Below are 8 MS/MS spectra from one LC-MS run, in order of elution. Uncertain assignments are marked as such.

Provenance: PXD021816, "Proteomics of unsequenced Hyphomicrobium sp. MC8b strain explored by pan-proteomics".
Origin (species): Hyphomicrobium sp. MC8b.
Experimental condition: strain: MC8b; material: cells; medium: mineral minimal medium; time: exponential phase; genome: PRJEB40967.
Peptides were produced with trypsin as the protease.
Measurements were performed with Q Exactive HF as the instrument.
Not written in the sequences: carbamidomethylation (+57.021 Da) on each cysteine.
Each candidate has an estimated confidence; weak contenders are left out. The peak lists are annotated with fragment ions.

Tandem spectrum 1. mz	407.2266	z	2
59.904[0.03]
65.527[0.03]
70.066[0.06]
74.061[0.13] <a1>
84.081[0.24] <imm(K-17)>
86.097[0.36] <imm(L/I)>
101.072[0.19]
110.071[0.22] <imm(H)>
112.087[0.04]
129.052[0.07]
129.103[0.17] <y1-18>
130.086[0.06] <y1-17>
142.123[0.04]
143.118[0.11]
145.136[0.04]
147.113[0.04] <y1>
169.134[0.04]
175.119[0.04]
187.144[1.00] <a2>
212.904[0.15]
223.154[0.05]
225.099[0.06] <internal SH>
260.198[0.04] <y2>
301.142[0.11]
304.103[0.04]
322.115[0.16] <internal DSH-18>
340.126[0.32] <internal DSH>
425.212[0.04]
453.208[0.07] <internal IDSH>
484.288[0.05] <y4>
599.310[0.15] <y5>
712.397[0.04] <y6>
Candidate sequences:
1. TIDSHIK - 90%

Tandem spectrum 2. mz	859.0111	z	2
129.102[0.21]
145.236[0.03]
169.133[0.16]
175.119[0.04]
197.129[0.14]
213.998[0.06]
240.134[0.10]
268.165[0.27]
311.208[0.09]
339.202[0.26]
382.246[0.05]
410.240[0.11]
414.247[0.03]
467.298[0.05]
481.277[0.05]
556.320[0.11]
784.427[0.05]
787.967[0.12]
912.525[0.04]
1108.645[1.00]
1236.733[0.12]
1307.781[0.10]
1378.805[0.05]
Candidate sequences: none found

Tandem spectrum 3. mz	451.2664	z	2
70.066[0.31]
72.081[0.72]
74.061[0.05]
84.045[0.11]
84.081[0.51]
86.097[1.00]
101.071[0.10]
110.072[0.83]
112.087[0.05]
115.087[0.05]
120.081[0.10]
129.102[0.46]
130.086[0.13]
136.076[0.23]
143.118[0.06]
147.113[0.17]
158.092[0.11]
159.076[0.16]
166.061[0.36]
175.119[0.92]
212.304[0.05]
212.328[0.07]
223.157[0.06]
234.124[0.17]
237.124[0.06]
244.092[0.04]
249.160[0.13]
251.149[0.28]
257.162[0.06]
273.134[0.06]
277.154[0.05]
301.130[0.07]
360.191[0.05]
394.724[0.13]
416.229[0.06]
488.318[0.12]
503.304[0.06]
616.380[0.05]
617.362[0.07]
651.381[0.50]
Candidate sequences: no confident match

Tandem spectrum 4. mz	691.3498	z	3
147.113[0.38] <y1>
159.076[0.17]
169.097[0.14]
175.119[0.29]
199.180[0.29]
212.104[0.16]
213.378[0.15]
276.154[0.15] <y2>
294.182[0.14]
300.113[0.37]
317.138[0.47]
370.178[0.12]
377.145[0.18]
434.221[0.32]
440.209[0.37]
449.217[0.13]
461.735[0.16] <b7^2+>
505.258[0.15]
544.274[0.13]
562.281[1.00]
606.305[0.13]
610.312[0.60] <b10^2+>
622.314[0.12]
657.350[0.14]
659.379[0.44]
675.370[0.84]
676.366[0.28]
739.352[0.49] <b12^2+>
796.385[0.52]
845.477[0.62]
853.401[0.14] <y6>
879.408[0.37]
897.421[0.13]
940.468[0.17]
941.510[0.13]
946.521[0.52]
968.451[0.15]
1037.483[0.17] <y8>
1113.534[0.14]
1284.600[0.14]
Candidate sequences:
1. HLRTHYNLSPEEYREK - 45%

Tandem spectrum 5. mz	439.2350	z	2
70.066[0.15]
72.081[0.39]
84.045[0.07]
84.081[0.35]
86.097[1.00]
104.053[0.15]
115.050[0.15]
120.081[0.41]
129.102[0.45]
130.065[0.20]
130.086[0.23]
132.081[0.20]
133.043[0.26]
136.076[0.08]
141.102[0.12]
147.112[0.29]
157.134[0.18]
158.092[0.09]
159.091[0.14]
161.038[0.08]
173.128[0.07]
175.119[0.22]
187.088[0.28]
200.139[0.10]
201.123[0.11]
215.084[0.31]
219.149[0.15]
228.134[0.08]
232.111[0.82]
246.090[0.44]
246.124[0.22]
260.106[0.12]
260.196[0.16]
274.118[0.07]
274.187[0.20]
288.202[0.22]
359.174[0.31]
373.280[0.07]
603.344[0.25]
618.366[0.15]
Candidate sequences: unidentified

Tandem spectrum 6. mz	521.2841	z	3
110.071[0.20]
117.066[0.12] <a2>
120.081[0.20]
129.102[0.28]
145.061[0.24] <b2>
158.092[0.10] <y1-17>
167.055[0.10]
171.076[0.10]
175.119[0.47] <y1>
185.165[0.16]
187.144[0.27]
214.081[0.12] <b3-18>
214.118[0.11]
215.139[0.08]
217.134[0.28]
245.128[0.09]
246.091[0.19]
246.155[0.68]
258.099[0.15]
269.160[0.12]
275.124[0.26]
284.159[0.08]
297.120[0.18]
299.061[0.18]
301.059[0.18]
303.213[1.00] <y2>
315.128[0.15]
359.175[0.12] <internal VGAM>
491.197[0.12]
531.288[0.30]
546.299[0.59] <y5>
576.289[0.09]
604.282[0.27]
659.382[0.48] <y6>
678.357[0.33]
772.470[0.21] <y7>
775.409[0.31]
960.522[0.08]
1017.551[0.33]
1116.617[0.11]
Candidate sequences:
1. SGSSIVGAMLLGADKR - 90%
Likely also present: HHSELLAPFGLDAR, charge 3, m/z 521.61; its peaks: y2 246.155, b2 275.124, b4 491.197, y5 531.288, b5 604.282, y6 678.357, y7 775.409

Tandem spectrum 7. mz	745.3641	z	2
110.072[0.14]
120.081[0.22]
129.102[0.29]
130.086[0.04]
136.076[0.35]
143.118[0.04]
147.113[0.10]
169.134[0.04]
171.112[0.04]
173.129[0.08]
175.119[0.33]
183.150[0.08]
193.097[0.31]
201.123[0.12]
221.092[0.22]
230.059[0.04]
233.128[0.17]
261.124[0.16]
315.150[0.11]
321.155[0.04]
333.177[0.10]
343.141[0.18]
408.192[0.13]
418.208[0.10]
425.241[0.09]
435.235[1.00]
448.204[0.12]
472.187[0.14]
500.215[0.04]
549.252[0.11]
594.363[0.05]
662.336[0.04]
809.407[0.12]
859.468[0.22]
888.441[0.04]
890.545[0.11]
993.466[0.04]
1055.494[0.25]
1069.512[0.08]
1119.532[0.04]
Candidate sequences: not identified

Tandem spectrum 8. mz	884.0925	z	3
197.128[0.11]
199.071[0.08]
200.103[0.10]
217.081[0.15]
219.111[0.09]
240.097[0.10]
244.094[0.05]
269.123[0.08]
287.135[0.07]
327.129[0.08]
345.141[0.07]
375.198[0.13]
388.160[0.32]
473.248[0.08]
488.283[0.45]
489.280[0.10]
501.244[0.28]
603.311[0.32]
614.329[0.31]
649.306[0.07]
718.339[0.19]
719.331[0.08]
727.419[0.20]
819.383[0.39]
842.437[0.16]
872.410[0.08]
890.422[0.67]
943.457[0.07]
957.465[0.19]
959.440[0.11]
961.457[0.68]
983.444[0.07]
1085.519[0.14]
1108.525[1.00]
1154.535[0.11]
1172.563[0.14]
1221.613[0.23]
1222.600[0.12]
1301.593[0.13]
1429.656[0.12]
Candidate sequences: none found